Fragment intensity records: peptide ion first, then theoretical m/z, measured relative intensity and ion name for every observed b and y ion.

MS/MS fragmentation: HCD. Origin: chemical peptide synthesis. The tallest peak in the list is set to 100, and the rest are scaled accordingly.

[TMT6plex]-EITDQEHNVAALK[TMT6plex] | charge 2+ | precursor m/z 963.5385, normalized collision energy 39
359.213 / 84 (b1); 376.276 / 78 (y1); 472.297 / 39 (b2); 489.360 / 39 (y2); 541.769 / 18 (b7^2+)
560.397 / 44 (y3); 573.345 / 19 (b3); 598.791 / 37 (b8^2+); 631.434 / 56 (y4); 648.325 / 8 (b9^2+)
683.844 / 13 (b10^2+); 688.371 / 100 (b4); 719.362 / 8 (b11^2+); 730.502 / 24 (y5); 816.430 / 37 (b5)
844.545 / 34 (y6); 945.473 / 67 (b6); 981.604 / 26 (y7); 1082.532 / 26 (b7); 1110.647 / 6 (y8)
1196.574 / 42 (b8); 1238.705 / 12 (y9); 1295.643 / 20 (b9); 1353.732 / 5 (y10); 1366.680 / 19 (b10)
1437.717 / 9 (b11); 1454.780 / 7 (y11)

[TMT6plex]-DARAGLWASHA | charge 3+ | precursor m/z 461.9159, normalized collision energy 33
227.114 / 27 (y2); 286.671 / 7 (b3^2+); 314.146 / 7 (y3); 345.197 / 30 (b1); 350.701 / 3 (b5^2+)
385.183 / 4 (y4); 407.243 / 12 (b6^2+); 416.234 / 2 (b2); 484.757 / 3 (y9^2+); 500.282 / 35 (b7^2+)
520.275 / 11 (y10^2+); 535.801 / 56 (b8^2+); 579.317 / 100 (b9^2+); 999.557 / 2 (b7); 1070.594 / 1 (b8)

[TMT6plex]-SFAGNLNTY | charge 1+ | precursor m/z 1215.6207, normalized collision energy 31
283.129 / 2 (y2); 317.202 / 26 (b1); 464.271 / 39 (b2); 535.308 / 41 (b3); 592.329 / 32 (b4)
706.372 / 100 (b5); 819.456 / 48 (b6); 933.499 / 56 (b7); 1034.547 / 18 (b8)

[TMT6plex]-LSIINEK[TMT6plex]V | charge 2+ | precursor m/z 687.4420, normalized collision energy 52
343.254 / 62 (b1); 430.286 / 100 (b2); 475.344 / 10 (y2); 543.370 / 22 (b3); 604.387 / 4 (y3)
656.454 / 7 (b4); 718.430 / 5 (y4); 770.497 / 5 (b5); 831.514 / 2 (y5)

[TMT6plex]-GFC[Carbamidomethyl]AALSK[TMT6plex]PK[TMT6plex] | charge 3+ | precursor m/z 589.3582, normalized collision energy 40
237.168 / 1 (y2^2+); 287.192 / 15 (b1); 376.276 / 19 (y1); 415.797 / 6 (y3^2+); 434.260 / 12 (b2)
459.313 / 16 (y4^2+); 473.328 / 100 (y2); 515.855 / 11 (y5^2+); 551.373 / 10 (y6^2+); 586.892 / 9 (y7^2+)
594.291 / 16 (b3); 647.373 / 27 (b8^2+); 665.328 / 19 (b4); 666.907 / 11 (y8^2+); 695.899 / 1 (b9^2+)
736.365 / 27 (b5); 740.442 / 4 (y9^2+); 830.586 / 3 (y3); 849.449 / 13 (b6); 917.618 / 10 (y4)
936.481 / 9 (b7); 1030.703 / 4 (y5); 1101.740 / 4 (y6); 1172.777 / 2 (y7)

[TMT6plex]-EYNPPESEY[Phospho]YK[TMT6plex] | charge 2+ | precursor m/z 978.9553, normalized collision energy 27
359.213 / 18 (b1); 376.276 / 11 (y1); 522.276 / 22 (b2); 539.339 / 4 (y2); 636.319 / 100 (b3)
661.299 / 15 (y8^2+); 718.321 / 1 (y9^2+); 733.372 / 7 (b4); 782.369 / 6 (y3); 799.852 / 1 (y10^2+)
911.411 / 2 (y4); 959.467 / 10 (b6); 998.443 / 11 (y5); 1046.499 / 2 (b7); 1175.542 / 3 (b8)
1224.539 / 9 (y7); 1321.591 / 51 (y8); 1418.571 / 3 (b9); 1435.634 / 6 (y9); 1581.635 / 3 (b10)
1598.698 / 5 (y10)